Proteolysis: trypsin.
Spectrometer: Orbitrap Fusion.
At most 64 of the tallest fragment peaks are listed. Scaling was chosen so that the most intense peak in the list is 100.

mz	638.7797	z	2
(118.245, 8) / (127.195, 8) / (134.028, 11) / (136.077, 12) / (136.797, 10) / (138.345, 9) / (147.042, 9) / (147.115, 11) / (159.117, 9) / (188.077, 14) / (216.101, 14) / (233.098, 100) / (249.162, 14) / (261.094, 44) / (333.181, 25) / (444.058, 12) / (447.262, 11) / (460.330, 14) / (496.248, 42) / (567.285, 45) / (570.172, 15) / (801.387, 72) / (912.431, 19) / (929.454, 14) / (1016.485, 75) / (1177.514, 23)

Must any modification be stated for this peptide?
Yes. Mods: carboxymethylation on C2.

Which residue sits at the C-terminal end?
Lysine (K)

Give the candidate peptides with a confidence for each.
1. VC[Carboxymethyl]SQYAAYGEK: very high, 99%

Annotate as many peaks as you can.
147.115 = y1+, 333.181 = y3+, 496.248 = y4+, 567.285 = y5+, 801.387 = y7+, 929.454 = y8+, 1016.485 = y9+, 261.094 = b2+, 912.431 = y8-NH3+, 233.098 = a2+, 216.101 = internal SQ, 136.077 = imm. Y

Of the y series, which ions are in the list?
y1, y3, y4, y5, y7, y8 and y9.

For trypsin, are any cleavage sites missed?
The peptide contains none.

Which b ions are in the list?
b2.